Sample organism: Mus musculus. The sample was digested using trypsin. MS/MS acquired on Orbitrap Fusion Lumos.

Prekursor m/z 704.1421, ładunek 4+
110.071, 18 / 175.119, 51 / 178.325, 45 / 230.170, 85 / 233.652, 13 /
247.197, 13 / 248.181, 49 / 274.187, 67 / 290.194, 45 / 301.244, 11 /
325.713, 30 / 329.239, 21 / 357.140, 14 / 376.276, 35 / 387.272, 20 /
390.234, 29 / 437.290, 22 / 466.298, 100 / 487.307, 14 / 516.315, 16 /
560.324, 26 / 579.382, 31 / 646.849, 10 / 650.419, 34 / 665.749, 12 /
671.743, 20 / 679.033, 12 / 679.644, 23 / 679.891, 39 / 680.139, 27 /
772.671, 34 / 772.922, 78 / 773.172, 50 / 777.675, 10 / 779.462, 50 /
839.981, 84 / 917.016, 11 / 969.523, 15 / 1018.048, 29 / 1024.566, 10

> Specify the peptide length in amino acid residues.
19 amino acid residues.

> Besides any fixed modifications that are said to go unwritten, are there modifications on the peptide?
Yes, it bears a TMT 6/10/11-plex tag on the N-terminus, a TMT 6/10/11-plex tag on K12, trioxidation on C14 and a TMT 6/10/11-plex tag on K15.

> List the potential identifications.
[TMT6plex]-VHLAEPSGDPAK[TMT6plex]EC[Trioxidation]K[TMT6plex]EIVR - highly likely, 90%

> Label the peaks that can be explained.
110.071 -> imm. H, 175.119 -> y1, 230.170 -> cleaved tag, 233.652 -> b2 2+, 274.187 -> y2, 290.194 -> b3 2+, 301.244 -> a1, 325.713 -> b4 2+, 329.239 -> b1, 357.140 -> internal PSGD, 387.272 -> y3, 390.234 -> b5 2+, 437.290 -> y5 2+, 466.298 -> b2, 487.307 -> internal K[TMT6plex]E, 516.315 -> y4, 560.324 -> y10 3+, 579.382 -> b3, 650.419 -> b4, 679.033 -> y14 3+, 779.462 -> b5, 839.981 -> y10 2+, 969.523 -> y13 2+, 1018.048 -> y14 2+, 1024.566 -> y6

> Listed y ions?
y1, y2, y3, y4, y5, y6, y10, y13 and y14.

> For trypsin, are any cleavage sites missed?
2; cleavage was missed after K12 and K15.

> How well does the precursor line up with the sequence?
Calculation gives m/z 704.1413, hence an error of +1.1 ppm.